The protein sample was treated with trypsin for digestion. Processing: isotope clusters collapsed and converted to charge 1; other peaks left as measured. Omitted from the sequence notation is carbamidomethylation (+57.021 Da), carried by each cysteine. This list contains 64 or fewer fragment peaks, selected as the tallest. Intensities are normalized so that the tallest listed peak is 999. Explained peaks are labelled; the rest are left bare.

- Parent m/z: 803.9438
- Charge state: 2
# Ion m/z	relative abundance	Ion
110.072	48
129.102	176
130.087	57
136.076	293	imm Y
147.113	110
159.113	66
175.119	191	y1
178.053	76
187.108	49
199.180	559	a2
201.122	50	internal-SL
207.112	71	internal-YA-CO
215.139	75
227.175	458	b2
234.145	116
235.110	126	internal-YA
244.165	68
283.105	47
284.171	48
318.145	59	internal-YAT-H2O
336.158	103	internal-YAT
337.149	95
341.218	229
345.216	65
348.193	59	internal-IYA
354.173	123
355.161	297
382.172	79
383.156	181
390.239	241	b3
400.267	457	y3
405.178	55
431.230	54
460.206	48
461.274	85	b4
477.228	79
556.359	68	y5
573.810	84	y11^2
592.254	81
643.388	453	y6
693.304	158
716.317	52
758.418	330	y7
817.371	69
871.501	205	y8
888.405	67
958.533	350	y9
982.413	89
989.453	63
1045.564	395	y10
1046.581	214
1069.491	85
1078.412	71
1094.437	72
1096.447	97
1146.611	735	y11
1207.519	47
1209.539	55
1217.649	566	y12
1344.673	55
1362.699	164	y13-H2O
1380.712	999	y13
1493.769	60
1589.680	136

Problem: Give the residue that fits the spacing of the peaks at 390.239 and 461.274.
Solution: The interval measures 71.035 and matches alanine (A), residue mass 71.037.

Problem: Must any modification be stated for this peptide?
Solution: None to report.

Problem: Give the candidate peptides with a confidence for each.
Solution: {"LIYATSSLDSGVPKR": "99%"}